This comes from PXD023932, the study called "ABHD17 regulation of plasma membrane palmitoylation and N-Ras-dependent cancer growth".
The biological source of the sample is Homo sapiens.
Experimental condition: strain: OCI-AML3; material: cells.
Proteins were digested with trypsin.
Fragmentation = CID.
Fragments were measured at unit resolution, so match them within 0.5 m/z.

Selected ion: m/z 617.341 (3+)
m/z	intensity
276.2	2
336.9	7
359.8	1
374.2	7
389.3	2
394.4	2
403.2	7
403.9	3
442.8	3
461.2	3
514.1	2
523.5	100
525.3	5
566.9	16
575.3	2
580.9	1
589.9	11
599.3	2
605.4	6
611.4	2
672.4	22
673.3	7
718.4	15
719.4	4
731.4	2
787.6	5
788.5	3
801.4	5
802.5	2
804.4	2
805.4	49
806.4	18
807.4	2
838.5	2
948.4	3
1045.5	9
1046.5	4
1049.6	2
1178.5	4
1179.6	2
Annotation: 276.2 y2 +TR | 389.3 y3 +I | 575.3 y4 +W | 672.4 y5 +P | 336.9 y5^2+ | 801.4 y6 +E | 948.4 y7 +F | 1045.5 y8 +P | 523.5 y8^2+ | 566.9 y9^2+ +S | 605.4 b3 +[TMT6plex]-VFE | 718.4 b4 +I | 805.4 b5 +S | 403.2 b5^2+ | 1049.6 b7 +PF | 525.3 b7^2+ | 1178.5 b8 +E | 589.9 b8^2+ | 731.4 b10^2+ +PW | 442.8 b6-18^2+ | 673.3 y5 isotope | 719.4 b4 isotope | 802.5 y6 isotope | 806.4 b5 isotope | 1046.5 y8 isotope | 1179.6 b8 isotope
Top hit: [TMT6plex]-VFEISPFEPWITR [high]
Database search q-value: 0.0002 | Organism: Homo sapiens | Stretches of unproven order: V1-E3, T12-R13